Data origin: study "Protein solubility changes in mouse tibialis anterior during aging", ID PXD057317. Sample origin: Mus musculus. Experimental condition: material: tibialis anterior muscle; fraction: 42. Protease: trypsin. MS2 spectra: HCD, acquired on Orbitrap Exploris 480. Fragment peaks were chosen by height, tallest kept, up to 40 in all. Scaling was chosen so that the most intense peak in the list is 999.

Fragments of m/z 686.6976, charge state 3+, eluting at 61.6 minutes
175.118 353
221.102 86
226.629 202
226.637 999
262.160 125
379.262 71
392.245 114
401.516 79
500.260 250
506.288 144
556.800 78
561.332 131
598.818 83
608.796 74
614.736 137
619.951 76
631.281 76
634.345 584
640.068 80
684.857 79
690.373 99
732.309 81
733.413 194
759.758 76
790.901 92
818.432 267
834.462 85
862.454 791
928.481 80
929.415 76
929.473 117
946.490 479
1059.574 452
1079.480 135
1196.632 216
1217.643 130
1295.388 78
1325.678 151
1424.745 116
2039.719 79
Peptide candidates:
1. [+304.2071]-SNQVEHLQQETATLR - confident, 99%
Molecular formula: C80[13C]7H145N25[15N]2O30
Theoretical neutral mass: 2057.0826 Da
Precursor mass error: -5.7 ppm
Matched intensity: 64%
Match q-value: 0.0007
Source protein: Golgin subfamily A member 3 (Golga3, P55937)
Position in protein: 817-831
Annotated peaks:
175.118 353 y(1)
221.102 86 unassigned
226.629 202 unassigned
226.637 999 unassigned
262.160 125 unassigned
379.262 71 unassigned
392.245 114 b(1)
401.516 79 unassigned
500.260 250 b(6)^2+
506.288 144 b(2)
556.800 78 b(7)^2+
561.332 131 y(5)
598.818 83 y(10)^2+
608.796 74 unassigned
614.736 137 unassigned
619.951 76 unassigned
631.281 76 unassigned
634.345 584 b(3)
640.068 80 unassigned
684.857 79 b(9)^2+
690.373 99 y(6)
732.309 81 unassigned
733.413 194 b(4)
759.758 76 unassigned
790.901 92 b(11)-18^2+
818.432 267 y(7)
834.462 85 a(5)
862.454 791 b(5)
928.481 80 y(8)-18
929.415 76 unassigned
929.473 117 unassigned
946.490 479 y(8)
1059.574 452 y(9)
1079.480 135 unassigned
1196.632 216 y(10)
1217.643 130 unassigned
1295.388 78 unassigned
1325.678 151 y(11)
1424.745 116 y(12)
2039.719 79 unassigned